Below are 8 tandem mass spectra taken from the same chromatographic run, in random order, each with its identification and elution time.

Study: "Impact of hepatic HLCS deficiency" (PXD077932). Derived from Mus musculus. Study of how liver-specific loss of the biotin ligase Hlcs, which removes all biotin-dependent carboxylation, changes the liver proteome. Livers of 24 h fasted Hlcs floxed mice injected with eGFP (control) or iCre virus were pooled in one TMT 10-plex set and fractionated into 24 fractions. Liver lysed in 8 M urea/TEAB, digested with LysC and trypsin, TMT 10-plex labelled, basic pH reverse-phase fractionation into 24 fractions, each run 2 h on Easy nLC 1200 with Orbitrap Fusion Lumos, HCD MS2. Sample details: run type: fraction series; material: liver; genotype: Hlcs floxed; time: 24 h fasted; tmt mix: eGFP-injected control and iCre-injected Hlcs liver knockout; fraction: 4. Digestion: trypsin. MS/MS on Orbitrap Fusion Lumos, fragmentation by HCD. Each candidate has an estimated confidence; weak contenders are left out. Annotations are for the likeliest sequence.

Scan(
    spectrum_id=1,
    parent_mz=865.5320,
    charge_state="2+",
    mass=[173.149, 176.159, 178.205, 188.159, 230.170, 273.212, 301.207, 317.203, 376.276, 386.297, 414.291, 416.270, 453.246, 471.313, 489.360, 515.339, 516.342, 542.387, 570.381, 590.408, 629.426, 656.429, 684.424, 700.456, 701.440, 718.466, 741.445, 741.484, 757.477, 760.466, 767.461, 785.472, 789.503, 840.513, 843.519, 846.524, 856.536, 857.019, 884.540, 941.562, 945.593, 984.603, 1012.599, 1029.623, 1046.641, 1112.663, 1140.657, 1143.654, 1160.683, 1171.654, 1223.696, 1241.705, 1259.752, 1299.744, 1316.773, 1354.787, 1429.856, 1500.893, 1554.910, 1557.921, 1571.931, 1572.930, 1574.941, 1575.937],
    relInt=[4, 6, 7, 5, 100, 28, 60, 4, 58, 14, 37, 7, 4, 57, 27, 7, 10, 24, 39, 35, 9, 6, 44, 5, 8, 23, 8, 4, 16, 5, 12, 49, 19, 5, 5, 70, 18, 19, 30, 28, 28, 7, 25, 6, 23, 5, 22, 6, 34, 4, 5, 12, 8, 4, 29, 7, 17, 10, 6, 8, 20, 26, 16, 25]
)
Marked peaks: 376.276 (y1), 489.360 (y2), 590.408 (y3), 718.466 (y4), 789.503 (y5), 846.524 (y6), 945.593 (y7), 1046.641 (y8), 1160.683 (y9), 1259.752 (y10), 1316.773 (y11), 1429.856 (y12), 301.207 (b1), 414.291 (b2), 471.313 (b3), 570.381 (b4), 684.424 (b5), 785.472 (b6), 884.540 (b7), 941.562 (b8), 1012.599 (b9), 1140.657 (b10), 1241.705 (b11), 1354.787 (b12), 700.456 (y4-H2O), 701.440 (y4-NH3), 1029.623 (y8-NH3), 1143.654 (y9-NH3), 1299.744 (y11-NH3), 767.461 (b6-H2O), 1223.696 (b11-H2O), 273.212 (a1), 386.297 (a2), 542.387 (a4), 656.429 (a5), 757.477 (a6), 984.603 (a9), 1112.663 (a10), 857.019 (precursor-NH3²⁺), 230.170 (cleaved tag)
Sequence: (+229.16)-ALGVNTVGAQTLK(+229.16) (prob. 99%)
Elution time: 54.7 minutes

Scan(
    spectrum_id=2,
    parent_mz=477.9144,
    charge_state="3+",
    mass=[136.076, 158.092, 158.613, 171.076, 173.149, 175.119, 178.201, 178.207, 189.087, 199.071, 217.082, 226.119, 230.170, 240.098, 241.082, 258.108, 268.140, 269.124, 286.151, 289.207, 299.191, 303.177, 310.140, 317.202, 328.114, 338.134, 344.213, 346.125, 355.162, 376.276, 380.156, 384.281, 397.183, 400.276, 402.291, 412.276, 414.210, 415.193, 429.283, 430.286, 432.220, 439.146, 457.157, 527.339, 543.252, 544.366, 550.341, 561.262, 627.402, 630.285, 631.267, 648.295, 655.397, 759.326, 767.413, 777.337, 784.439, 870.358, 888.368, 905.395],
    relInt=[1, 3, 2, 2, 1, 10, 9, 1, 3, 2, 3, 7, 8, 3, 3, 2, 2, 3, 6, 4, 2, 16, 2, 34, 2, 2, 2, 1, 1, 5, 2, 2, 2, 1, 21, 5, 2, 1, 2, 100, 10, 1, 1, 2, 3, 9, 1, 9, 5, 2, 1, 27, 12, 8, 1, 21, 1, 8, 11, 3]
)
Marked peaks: 175.119 (y1), 303.177 (y2), 432.220 (y3), 561.262 (y4), 648.295 (y5), 777.337 (y6), 905.395 (y7), 317.202 (b1), 430.286 (b2), 527.339 (b3), 655.397 (b4), 784.439 (b5), 158.092 (y1-NH3), 286.151 (y2-NH3), 414.210 (y3-H2O), 415.193 (y3-NH3), 543.252 (y4-H2O), 630.285 (y5-H2O), 631.267 (y5-NH3), 759.326 (y6-H2O), 888.368 (y7-NH3), 412.276 (b2-H2O), 767.413 (b5-NH3), 289.207 (a1), 402.291 (a2), 627.402 (a4), 189.087 (internal ES-CO), 199.071 (internal ES-H2O), 217.082 (internal ES), 226.119 (internal PQ), 240.098 (internal QE-H2O), 258.108 (internal QE), 328.114 (internal ESE-H2O), 346.125 (internal ESE), 355.162 (internal PQE), 230.170 (cleaved tag)
Sequence: (+229.16)-SLPQESEEQR (prob. 99%)
Elution time: 26.9 minutes

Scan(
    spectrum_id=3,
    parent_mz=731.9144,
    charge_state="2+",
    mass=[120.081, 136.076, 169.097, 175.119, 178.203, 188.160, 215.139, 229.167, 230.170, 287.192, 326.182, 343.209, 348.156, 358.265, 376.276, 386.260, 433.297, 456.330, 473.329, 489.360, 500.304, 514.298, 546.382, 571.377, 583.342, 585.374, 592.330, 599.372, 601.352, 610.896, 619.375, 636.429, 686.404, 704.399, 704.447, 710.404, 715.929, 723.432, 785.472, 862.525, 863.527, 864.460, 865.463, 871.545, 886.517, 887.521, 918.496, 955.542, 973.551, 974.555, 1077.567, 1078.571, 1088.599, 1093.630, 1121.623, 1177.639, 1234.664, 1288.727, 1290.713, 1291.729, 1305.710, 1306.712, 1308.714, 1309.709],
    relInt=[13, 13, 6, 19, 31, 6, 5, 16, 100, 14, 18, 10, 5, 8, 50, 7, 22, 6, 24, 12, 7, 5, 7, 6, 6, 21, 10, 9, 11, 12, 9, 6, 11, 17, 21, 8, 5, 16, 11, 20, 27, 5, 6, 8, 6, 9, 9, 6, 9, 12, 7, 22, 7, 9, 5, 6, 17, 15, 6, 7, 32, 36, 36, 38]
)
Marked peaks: 175.119 (y1), 343.209 (y3), 864.460 (y8), 1077.567 (y11), 287.192 (b1), 386.260 (b2), 500.304 (b4), 599.372 (b5), 686.404 (b6), 785.472 (b7), 886.517 (b8), 973.551 (b9), 326.182 (y3-NH3), 955.542 (b9-H2O), 358.265 (a2), 571.377 (a5), 120.081 (immonium F), 230.170 (cleaved tag)
Sequence: (+229.16)-GVGGVSVTSFPAR (prob. 99%)
Elution time: 52.7 minutes

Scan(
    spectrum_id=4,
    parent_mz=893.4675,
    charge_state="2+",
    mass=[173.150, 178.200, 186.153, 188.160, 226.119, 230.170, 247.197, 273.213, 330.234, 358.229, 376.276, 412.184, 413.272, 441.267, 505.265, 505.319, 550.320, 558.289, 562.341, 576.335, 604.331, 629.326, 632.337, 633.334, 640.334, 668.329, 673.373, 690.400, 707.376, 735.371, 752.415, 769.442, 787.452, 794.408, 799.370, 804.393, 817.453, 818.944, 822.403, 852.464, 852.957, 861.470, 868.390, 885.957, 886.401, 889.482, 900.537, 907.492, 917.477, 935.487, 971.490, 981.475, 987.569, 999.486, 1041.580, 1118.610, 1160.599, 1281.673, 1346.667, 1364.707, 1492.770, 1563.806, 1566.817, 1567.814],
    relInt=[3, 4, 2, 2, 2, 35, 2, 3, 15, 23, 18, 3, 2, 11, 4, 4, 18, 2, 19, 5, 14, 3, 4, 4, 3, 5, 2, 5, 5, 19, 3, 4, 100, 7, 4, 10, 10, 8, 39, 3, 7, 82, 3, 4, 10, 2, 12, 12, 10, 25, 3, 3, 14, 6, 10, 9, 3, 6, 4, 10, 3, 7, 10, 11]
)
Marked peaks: 376.276 (y1), 505.319 (y2), 562.341 (y3), 690.400 (y4), 787.452 (y5), 900.537 (y6), 987.569 (y7), 1118.610 (y8), 1281.673 (y9), 358.229 (b1), 505.265 (b2), 668.329 (b3), 799.370 (b4), 886.401 (b5), 999.486 (b6), 673.373 (y4-NH3), 769.442 (y5-H2O), 632.337 (y9-H2O²⁺), 1364.707 (y10-CH4SO), 441.267 (b2-CH4SO), 604.331 (b3-CH4SO), 735.371 (b4-CH4SO), 822.403 (b5-CH4SO), 868.390 (b5-H2O), 935.487 (b6-CH4SO), 981.475 (b6-H2O), 1160.599 (b8-CH4SO), 1346.667 (b10-CH4SO), 330.234 (a1), 640.334 (a3), 971.490 (a6), 861.470 (precursor-CH4SO²⁺), 412.184 (internal PQGE), 230.170 (cleaved tag)
Sequence: (+229.16)-QM(+15.99)YMSLPQGEK(+229.16) (prob. 99%)
Elution time: 50.5 minutes

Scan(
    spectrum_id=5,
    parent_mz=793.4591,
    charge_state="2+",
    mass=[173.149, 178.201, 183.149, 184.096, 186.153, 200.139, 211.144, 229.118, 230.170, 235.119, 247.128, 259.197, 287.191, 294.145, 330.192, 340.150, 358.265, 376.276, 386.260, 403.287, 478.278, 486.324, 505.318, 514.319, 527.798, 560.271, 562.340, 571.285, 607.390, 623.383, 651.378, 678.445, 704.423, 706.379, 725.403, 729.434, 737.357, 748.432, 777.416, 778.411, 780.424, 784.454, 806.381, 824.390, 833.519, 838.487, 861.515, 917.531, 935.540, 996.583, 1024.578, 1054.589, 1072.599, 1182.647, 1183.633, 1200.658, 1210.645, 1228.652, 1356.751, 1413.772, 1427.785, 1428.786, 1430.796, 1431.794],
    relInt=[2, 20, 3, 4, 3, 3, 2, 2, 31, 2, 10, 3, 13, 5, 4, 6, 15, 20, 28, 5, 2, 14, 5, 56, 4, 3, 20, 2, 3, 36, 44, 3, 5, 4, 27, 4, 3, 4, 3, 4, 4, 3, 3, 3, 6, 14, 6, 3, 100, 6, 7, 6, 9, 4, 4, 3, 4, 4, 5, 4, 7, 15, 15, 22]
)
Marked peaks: 376.276 (y1), 505.318 (y2), 562.340 (y3), 725.403 (y4), 838.487 (y5), 935.540 (y6), 1072.599 (y7), 1200.658 (y8), 287.191 (b1), 386.260 (b2), 514.319 (b3), 651.378 (b4), 748.432 (b5), 861.515 (b6), 1024.578 (b7), 1210.645 (b9), 917.531 (y6-H2O), 1054.589 (y7-H2O), 527.798 (y7-H2O²⁺), 1182.647 (y8-H2O), 1183.633 (y8-NH3), 259.197 (a1), 358.265 (a2), 486.324 (a3), 623.383 (a4), 833.519 (a6), 996.583 (a7), 784.454 (precursor-H2O²⁺), 183.149 (internal PL-CO), 211.144 (internal PL), 235.119 (internal HP), 560.271 (internal PLYGE), 230.170 (cleaved tag)
Sequence: (+229.16)-GVQHPLYGEK(+229.16) (prob. 99%)
Elution time: 33.9 minutes

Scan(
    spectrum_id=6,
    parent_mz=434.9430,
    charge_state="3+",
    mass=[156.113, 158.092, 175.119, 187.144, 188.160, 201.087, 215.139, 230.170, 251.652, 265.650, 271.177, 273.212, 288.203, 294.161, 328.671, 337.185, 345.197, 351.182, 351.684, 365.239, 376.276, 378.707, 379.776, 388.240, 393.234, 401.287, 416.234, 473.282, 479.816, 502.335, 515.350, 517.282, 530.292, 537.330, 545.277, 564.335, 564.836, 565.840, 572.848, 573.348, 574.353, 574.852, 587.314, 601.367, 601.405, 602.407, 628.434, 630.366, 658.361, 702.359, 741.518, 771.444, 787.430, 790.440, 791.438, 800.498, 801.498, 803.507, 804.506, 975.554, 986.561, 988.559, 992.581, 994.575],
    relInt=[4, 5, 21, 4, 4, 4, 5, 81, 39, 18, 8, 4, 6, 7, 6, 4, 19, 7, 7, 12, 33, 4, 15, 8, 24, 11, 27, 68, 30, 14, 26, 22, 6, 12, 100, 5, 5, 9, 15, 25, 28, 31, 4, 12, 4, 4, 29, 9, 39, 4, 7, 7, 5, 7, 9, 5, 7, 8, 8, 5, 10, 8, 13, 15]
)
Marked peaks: 376.276 (y1), 379.776 (y4²⁺), 479.816 (y6²⁺), 345.197 (b1), 416.234 (b2), 545.277 (b3), 658.361 (b4), 771.444 (b5), 515.350 (y2-NH3), 628.434 (y3-NH3), 741.518 (y4-NH3), 388.240 (a2), 517.282 (a3), 630.366 (a4), 230.170 (cleaved tag)
Sequence: (+229.16)-DAEILRK(+229.16) (prob. 99%)
Probably co-isolated: (+229.16)-YHGNVTLLR (3+), giving 175.119 (y1), 288.203 (y2), 401.287 (y3), 502.335 (y4), 530.292 (b2), 587.314 (b3), 601.405 (y5)
Elution time: 39.3 minutes

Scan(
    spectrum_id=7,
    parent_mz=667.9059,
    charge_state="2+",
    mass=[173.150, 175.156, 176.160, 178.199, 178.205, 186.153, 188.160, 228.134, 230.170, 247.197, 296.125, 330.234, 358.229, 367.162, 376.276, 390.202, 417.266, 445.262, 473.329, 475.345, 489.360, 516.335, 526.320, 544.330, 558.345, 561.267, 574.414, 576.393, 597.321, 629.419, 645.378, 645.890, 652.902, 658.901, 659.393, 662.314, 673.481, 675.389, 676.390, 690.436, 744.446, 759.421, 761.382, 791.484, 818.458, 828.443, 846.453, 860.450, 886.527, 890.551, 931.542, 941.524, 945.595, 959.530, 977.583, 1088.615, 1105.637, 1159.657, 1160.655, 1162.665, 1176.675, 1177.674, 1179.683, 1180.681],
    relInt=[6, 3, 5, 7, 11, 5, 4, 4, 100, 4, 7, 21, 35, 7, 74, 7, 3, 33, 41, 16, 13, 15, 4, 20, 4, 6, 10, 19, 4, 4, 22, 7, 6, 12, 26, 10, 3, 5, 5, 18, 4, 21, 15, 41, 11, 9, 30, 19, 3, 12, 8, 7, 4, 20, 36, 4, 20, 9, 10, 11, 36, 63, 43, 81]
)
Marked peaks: 376.276 (y1), 489.360 (y2), 576.393 (y3), 690.436 (y4), 791.484 (y5), 890.551 (y6), 977.583 (y7), 358.229 (b1), 445.262 (b2), 544.330 (b3), 645.378 (b4), 759.421 (b5), 846.453 (b6), 959.530 (b7), 526.320 (b3-H2O), 828.443 (b6-H2O), 941.524 (b7-H2O), 330.234 (a1), 417.266 (a2), 516.335 (a3), 818.458 (a6), 931.542 (a7), 658.901 (precursor-H2O²⁺), 659.393 (precursor-NH3²⁺), 230.170 (cleaved tag)
Sequence: (+229.16)-QSVTNSIK(+229.16) (prob. 99%)
Elution time: 33.8 minutes

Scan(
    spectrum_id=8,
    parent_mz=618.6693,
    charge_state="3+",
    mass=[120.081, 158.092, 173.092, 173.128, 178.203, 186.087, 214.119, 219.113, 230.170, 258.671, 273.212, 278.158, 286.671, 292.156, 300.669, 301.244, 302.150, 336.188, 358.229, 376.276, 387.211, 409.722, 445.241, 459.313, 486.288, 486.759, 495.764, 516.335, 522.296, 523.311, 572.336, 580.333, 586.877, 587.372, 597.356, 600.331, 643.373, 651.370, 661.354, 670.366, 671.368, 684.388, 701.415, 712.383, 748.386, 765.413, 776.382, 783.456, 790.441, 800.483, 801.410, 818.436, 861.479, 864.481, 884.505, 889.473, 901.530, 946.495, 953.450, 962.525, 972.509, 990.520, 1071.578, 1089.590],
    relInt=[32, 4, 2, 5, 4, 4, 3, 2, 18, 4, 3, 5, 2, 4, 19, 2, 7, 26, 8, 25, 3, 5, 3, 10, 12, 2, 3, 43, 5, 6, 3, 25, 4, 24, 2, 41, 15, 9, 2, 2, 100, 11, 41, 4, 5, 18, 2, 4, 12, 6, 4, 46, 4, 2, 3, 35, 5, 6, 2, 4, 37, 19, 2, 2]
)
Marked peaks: 376.276 (y1), 523.311 (y2), 580.333 (y3), 651.370 (y4), 765.413 (y5), 864.481 (y6), 358.229 (b1), 486.288 (b2), 600.331 (b3), 671.368 (b4), 818.436 (b5), 889.473 (b6), 990.520 (b7), 1089.590 (b8), 459.313 (y2-CH4SO), 516.335 (y3-CH4SO), 587.372 (y4-CH4SO), 701.415 (y5-CH4SO), 748.386 (y5-NH3), 800.483 (y6-CH4SO), 901.530 (y7-CH4SO), 801.410 (b5-NH3), 972.509 (b7-H2O), 1071.578 (b8-H2O), 572.336 (a3), 643.373 (a4), 790.441 (a5), 861.479 (a6), 962.525 (a7), 158.092 (internal NA-CO), 173.092 (internal AT), 186.087 (internal NA), 214.119 (internal VN), 219.113 (internal AF), 120.081 (immonium F), 230.170 (cleaved tag)
Sequence: (+229.16)-QQNAFATVNAGM(+15.99)K(+229.16) (prob. 99%)
Elution time: 42.7 minutes